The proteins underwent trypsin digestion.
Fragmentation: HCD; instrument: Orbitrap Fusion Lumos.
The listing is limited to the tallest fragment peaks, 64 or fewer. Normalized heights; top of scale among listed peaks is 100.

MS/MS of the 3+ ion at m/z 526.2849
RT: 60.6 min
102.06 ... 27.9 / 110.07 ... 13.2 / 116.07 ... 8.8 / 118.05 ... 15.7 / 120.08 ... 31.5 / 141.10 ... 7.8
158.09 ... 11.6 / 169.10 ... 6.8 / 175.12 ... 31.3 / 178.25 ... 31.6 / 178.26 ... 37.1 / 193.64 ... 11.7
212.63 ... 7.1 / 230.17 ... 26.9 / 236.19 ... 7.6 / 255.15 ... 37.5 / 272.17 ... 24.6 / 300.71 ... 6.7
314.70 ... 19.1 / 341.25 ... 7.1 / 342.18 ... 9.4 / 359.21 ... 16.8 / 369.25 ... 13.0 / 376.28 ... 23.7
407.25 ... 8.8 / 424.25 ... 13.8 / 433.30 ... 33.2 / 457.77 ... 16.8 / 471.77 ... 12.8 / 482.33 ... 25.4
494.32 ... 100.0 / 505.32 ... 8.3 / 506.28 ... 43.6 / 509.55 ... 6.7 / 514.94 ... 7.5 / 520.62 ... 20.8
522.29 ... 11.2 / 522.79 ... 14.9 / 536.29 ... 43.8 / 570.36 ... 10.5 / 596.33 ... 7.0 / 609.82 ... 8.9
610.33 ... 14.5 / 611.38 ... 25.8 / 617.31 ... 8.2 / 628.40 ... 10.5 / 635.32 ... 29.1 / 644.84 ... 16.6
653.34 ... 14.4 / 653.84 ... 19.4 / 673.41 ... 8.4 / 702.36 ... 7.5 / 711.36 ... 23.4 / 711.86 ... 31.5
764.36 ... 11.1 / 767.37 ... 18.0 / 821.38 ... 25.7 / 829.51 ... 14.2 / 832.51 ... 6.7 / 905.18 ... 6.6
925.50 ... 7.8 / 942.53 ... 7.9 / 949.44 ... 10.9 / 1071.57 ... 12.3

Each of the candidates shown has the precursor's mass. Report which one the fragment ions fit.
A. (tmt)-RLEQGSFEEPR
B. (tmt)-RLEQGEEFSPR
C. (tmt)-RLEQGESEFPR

Option B: (tmt)-RLEQGEEFSPR. Ion matches (b and y): 10 for A, 18 for B and 13 for C.

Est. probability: 99%
Matched peaks: 102.06: imm. E, 120.08: imm. F, 158.09: y1-NH3, 175.12: y1, 193.64: b1²⁺, 230.17: whole tag, 255.15: y2-NH3, 272.17: y2, 314.70: b3²⁺, 342.18: y3-NH3, 359.21: y3, 407.25: b5²⁺, 471.77: b6²⁺, 482.33: b2-NH3, 506.28: y4, 536.29: b7²⁺, 609.82: b8²⁺, 611.38: b3-NH3, 617.31: y5-H2O, 628.40: b3, 635.32: y5, 653.34: b9²⁺, 653.84: b9²⁺ iso1, 764.36: y6, 821.38: y7, 925.50: b6-NH3, 942.53: b6, 949.44: y8, 1071.57: b7